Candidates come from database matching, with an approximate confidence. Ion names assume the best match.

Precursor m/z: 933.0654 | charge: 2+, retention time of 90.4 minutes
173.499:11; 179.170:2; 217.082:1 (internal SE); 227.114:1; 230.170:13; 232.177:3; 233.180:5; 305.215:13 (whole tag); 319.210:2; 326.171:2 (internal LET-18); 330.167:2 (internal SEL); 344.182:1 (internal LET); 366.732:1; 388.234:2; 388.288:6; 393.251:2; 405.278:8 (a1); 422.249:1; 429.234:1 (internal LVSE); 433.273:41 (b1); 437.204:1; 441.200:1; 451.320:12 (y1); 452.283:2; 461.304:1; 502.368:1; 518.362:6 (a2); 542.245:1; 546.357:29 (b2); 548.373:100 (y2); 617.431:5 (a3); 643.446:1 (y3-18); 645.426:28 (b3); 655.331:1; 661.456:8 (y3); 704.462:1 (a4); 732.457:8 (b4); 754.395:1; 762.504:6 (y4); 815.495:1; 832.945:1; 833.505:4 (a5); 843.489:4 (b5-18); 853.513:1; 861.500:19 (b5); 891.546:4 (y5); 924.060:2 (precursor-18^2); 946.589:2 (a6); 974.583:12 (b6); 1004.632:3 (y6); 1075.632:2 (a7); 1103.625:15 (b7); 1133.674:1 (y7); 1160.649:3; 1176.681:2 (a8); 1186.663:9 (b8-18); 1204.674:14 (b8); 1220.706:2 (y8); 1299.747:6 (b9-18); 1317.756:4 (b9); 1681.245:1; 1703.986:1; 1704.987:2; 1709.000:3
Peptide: [TMTpro]-QLVSELETLPK[TMTpro]
P(correct): 99%
Other possibilities: none
Elemental formula: C72[13C]14H147N15[15N]4O25
Theoretical neutral mass: 1864.1167 Da
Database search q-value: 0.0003
Measured neutral mass: 1864.116 Da

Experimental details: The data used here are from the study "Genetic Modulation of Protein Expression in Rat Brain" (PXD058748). Taxonomy: Rattus norvegicus. Sample conditions: material: whole brain. Digestion enzyme: trypsin. Instrument used: Orbitrap Fusion. Fragmentation used: HCD.